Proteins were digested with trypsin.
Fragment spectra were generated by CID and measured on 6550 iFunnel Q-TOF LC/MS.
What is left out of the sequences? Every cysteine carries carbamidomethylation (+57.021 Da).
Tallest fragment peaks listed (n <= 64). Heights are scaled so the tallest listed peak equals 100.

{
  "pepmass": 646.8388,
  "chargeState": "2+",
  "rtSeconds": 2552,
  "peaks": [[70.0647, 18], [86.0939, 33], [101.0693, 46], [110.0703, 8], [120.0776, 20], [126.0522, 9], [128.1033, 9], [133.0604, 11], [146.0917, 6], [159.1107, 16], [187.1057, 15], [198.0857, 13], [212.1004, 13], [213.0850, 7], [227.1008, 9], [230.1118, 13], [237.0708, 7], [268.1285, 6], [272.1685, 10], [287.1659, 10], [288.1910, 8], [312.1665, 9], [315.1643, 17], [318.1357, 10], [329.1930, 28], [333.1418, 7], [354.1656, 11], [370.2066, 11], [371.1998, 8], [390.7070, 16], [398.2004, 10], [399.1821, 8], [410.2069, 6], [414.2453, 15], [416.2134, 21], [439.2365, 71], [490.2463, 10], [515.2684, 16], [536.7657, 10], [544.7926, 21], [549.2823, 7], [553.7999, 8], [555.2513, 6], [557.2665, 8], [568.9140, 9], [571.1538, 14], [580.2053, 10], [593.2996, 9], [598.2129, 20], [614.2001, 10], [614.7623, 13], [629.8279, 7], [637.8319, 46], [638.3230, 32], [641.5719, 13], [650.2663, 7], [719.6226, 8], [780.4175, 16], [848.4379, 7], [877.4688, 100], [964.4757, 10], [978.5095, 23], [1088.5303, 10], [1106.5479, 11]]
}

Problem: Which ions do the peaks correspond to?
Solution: 329.19 = y3 +PGR | 515.27 = y4 +W | 780.42 = y7 +PPA | 390.71 = y7^2 | 877.47 = y8 +P | 439.24 = y8^2 | 978.51 = y9 +T | 553.80 = y10^2 +Q | 187.11 = b2 +SV | 315.16 = b3 +Q | 416.21 = b4 +T | 964.48 = b9 | 312.17 = y3-NH3 | 544.79 = y10-H2O^2 | 398.20 = b4-H2O | 399.18 = b4-NH3 | 593.30 = b6-NH3 | 159.11 = a2 | 287.17 = a3 | 637.83 = precursor-H2O^2 | 638.32 = precursor-NH3^2 | 212.10 = int QT-H2O | 230.11 = int QT | 549.28 = int PPPAW | 70.06 = immonium P | 101.07 = immonium Q

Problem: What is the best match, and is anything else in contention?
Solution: SVQTPPPAWPGR (confident)